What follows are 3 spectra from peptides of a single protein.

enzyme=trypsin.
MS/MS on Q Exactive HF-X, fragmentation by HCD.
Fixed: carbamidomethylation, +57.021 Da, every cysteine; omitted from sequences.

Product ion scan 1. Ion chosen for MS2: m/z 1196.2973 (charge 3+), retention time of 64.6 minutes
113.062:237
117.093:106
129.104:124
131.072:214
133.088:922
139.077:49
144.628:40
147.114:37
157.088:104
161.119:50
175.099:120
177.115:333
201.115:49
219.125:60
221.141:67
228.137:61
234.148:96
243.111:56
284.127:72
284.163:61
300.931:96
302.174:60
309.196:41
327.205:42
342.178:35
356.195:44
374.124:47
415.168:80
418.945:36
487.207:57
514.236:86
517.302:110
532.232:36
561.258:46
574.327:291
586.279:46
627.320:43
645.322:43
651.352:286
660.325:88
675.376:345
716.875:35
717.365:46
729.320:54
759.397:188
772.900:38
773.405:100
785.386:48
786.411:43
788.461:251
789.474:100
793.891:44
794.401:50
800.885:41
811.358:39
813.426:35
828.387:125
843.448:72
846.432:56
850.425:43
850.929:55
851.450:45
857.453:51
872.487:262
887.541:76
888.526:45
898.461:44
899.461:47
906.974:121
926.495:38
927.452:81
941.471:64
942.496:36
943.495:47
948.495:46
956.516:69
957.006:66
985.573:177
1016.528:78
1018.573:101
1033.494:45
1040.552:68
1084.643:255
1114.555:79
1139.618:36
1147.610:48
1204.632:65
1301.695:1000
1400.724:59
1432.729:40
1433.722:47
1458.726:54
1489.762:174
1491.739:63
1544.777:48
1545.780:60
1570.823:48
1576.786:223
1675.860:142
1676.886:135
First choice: VKSDTEVILVDEELNQVVSGMPGEMVITGPSVSK [confident]
Explained peaks: [(147.11, "y(1)"), (234.15, "y(2)"), (517.30, "y(5)"), (574.33, "y(6)"), (675.38, "y(7)"), (788.46, "y(8)"), (887.54, "y(9)"), (1018.57, "y(10)"), (1147.61, "y(11)"), (1204.63, "y(12)"), (1301.70, "y(13)"), (651.35, "y(13)^2"), (1432.73, "y(14)"), (716.88, "y(14)^2"), (1489.76, "y(15)"), (1576.79, "y(16)"), (1675.86, "y(17)"), (660.33, "b(6)"), (759.40, "b(7)"), (872.49, "b(8)"), (985.57, "b(9)"), (1084.64, "b(10)"), (1570.82, "b(14)"), (906.97, "b(16)^2"), (956.52, "b(17)^2"), (129.10, "y(1)-H2O"), (943.50, "y(19)-NH3^2"), (898.46, "b(16)-NH3^2"), (1040.55, "b(19)-H2O^2"), (228.14, "int. LN"), (243.11, "int. NQ"), (284.13, "int. PGE"), (284.16, "int. PSV"), (327.21, "int. QVV"), (356.20, "int. LNQ"), (374.12, "int. DEE"), (415.17, "int. MPGE"), (487.21, "int. DEEL"), (514.24, "int. PGEMV"), (627.32, "int. PGEMVI"), (1433.72, "y(14)+i")]

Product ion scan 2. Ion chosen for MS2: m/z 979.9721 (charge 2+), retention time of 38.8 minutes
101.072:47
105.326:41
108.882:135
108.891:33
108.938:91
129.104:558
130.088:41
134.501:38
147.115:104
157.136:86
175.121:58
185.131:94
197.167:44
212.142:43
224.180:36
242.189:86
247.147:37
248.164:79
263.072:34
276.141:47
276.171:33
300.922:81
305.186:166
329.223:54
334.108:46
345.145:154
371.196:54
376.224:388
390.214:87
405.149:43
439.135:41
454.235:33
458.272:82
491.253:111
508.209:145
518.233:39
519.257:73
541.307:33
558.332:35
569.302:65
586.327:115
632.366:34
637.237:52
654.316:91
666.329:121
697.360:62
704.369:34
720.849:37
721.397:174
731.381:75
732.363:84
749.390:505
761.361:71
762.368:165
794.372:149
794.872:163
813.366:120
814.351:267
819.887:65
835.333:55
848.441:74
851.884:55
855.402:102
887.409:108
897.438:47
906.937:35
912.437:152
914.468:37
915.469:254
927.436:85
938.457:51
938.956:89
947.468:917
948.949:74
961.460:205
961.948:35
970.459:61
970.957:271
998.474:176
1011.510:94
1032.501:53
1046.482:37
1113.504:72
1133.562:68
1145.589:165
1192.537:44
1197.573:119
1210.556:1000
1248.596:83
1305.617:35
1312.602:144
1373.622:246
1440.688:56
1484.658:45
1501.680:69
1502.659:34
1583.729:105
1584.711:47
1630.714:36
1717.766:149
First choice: KISEQYPDAICYDAGTK [confident]
Explained peaks: [(147.12, "y(1)"), (248.16, "y(2)"), (305.19, "y(3)"), (376.22, "y(4)"), (491.25, "y(5)"), (654.32, "y(6)"), (814.35, "y(7)"), (927.44, "y(8)"), (998.47, "y(9)"), (1113.50, "y(10)"), (1210.56, "y(11)"), (1373.62, "y(12)"), (1501.68, "y(13)"), (1630.71, "y(14)"), (1717.77, "y(15)"), (242.19, "b(2)"), (329.22, "b(3)"), (586.33, "b(5)"), (749.39, "b(6)"), (1145.59, "b(10)"), (1583.73, "b(13)"), (129.10, "y(1)-H2O"), (130.09, "y(1)-NH3"), (1192.54, "y(11)-H2O"), (1484.66, "y(13)-NH3"), (224.18, "b(2)-H2O"), (569.30, "b(5)-NH3"), (731.38, "b(6)-H2O"), (732.36, "b(6)-NH3"), (558.33, "a(5)"), (721.40, "a(6)"), (157.14, "int. AI-CO"), (185.13, "int. AI"), (345.15, "int. SEQ"), (439.14, "int. CYD"), (508.21, "int. SEQY"), (518.23, "int. EQYP"), (101.07, "imm Q")]

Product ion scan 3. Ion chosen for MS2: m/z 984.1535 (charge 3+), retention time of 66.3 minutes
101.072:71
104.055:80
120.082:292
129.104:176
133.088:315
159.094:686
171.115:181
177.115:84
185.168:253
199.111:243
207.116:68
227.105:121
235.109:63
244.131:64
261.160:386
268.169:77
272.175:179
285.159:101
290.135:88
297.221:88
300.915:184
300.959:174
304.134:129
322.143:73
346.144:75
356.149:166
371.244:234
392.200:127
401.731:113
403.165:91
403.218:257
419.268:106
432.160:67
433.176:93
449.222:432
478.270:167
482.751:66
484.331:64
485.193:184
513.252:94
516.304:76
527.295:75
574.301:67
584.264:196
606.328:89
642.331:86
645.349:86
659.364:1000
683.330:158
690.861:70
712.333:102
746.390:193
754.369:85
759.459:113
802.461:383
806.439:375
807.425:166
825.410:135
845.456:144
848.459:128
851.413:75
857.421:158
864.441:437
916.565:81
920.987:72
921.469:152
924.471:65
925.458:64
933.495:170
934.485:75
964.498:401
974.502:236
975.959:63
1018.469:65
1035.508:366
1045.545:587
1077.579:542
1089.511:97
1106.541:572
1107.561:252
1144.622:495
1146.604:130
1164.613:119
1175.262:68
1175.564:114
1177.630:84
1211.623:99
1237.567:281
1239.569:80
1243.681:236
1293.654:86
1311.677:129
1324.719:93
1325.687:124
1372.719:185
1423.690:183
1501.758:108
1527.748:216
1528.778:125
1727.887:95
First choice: GVQISHDNLISFSEWMANDFPLGMNK [fairly confident]
Explained peaks: [(261.16, "y(2)"), (392.20, "y(3)"), (449.22, "y(4)"), (659.36, "y(6)"), (806.44, "y(7)"), (921.47, "y(8)"), (1035.51, "y(9)"), (1106.54, "y(10)"), (1237.57, "y(11)"), (1423.69, "y(12)"), (712.33, "y(12)^2"), (285.16, "b(3)"), (851.41, "b(8)"), (964.50, "b(9)"), (482.75, "b(9)^2"), (1077.58, "b(10)"), (1164.61, "b(11)"), (1311.68, "b(12)"), (1527.75, "b(14)"), (857.42, "b(15)^2"), (244.13, "y(2)-NH3"), (642.33, "y(6)-NH3"), (1018.47, "y(9)-NH3"), (1089.51, "y(10)-NH3"), (1146.60, "b(11)-H2O"), (574.30, "b(11)-NH3^2"), (1293.65, "b(12)-H2O"), (690.86, "b(13)-H2O^2"), (129.10, "a(2)"), (171.12, "int. LG"), (207.12, "int. SF-CO"), (235.11, "int. SF"), (268.17, "int. PLG"), (304.13, "int. SFS-H2O"), (322.14, "int. SFS"), (403.17, "int. SEW"), (432.16, "int. MAND"), (513.25, "int. PLGMN"), (101.07, "imm Q"), (104.06, "imm M"), (120.08, "imm F"), (159.09, "imm W")]
Likely interfering peptide: GALPEEEVVAEVTEIMPR (2+), giving y(2) 272.18, y(3) 403.22, y(4) 516.30, y(5) 645.35, y(6) 746.39, b(8) 825.41, b(9) 924.47, y(8) 974.50, y(9) 1045.55, y(10) 1144.62, y(11) 1243.68

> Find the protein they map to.
D-alanine--D-alanyl carrier protein ligase (dltA, A0A7Z8G4I0, Carnobacterium divergens).

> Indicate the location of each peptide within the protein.
KISEQYPDAICYDAGTK (11-27), GVQISHDNLISFSEWMANDFPLGMNK (165-190), VKSDTEVILVDEELNQVVSGMPGEMVITGPSVSK (328-361).

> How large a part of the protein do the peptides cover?
They account for 77 of the protein's 508 residues (15%).